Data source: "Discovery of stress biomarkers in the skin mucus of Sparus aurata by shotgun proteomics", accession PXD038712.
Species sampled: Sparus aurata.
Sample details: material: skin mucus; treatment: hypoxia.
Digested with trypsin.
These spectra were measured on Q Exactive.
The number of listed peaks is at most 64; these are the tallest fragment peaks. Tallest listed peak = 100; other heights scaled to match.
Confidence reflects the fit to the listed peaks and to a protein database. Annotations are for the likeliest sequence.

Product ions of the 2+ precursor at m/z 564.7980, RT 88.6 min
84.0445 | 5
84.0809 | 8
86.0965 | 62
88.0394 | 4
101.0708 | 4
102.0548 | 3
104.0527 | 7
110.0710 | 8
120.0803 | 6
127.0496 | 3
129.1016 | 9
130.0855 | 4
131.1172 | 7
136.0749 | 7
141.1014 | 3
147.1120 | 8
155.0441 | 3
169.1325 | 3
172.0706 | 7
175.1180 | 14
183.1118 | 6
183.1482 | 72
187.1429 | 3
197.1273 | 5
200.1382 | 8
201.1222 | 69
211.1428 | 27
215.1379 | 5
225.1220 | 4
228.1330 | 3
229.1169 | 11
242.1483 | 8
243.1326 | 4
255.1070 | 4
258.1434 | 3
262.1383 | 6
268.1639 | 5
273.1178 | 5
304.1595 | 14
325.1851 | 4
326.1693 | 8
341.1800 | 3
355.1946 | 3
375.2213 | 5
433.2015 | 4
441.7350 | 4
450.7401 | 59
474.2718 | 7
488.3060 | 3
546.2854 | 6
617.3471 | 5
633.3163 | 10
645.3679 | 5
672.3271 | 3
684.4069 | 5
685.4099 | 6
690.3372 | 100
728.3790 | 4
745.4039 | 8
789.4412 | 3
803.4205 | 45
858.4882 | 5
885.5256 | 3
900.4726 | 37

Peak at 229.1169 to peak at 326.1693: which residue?
Measured gap 97.0524 versus residue mass 97.0528: a match to proline (P).

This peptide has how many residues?
10 residues.

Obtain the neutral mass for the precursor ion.
That works out to 1127.581 Da: (m/z − 1.00728) × 2.

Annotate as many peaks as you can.
175.1180 y1 +R; 304.1595 y2 +E; 433.2015 y3 +E; 546.2854 y4 +L; 633.3163 y5 +S; 690.3372 y6 +G; 803.4205 y7 +L; 900.4726 y8 +P; 450.7401 y8++; 229.1169 b2 +DL; 326.1693 b3 +P; 672.3271 y6-H2O; 441.7350 y8-H2O++; 88.0394 a1; 201.1222 a2; 183.1482 LP-CO internal; 211.1428 LP internal; 215.1379 LE-CO internal; 225.1220 LE-H2O internal; 243.1326 LE internal; 258.1434 LGS internal; 268.1639 PLG internal; 355.1946 PLGS internal; 84.0445 immonium E-H2O; 86.0965 immonium L/I; 102.0548 immonium E

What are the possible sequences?
1. DLPLGSLEER | 99%